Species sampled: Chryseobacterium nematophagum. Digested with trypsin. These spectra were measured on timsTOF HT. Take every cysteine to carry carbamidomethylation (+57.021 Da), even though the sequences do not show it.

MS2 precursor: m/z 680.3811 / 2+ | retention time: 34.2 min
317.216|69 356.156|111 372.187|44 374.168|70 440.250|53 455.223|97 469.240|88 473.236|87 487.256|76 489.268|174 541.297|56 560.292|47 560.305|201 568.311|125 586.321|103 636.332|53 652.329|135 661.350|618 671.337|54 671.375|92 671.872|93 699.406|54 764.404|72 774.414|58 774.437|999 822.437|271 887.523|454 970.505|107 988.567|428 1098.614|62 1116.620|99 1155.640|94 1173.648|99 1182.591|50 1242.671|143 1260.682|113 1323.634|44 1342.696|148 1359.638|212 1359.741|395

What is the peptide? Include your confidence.
  VSGQTIITAGDLGK (near certain, 99%)

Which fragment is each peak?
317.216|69[y3] 356.156|111[n/a] 372.187|44[b4] 374.168|70[internal SGQT] 440.250|53[n/a] 455.223|97[b5-H2O] 469.240|88[n/a] 473.236|87[b5] 487.256|76[n/a] 489.268|174[y5] 541.297|56[n/a] 560.292|47[n/a] 560.305|201[y6] 568.311|125[b6-H2O] 586.321|103[b6] 636.332|53[n/a] 652.329|135[n/a] 661.350|618[y7] 671.337|54[n/a] 671.375|92[precursor-H2O(2+)] 671.872|93[precursor-NH3(2+)] 699.406|54[b7] 764.404|72[n/a] 774.414|58[n/a] 774.437|999[y8] 822.437|271[n/a] 887.523|454[y9] 970.505|107[n/a] 988.567|428[y10] 1098.614|62[y11-H2O] 1116.620|99[y11] 1155.640|94[y12-H2O] 1173.648|99[y12] 1182.591|50[n/a] 1242.671|143[y13-H2O] 1260.682|113[y13] 1323.634|44[n/a] 1342.696|148[n/a] 1359.638|212[n/a] 1359.741|395[n/a]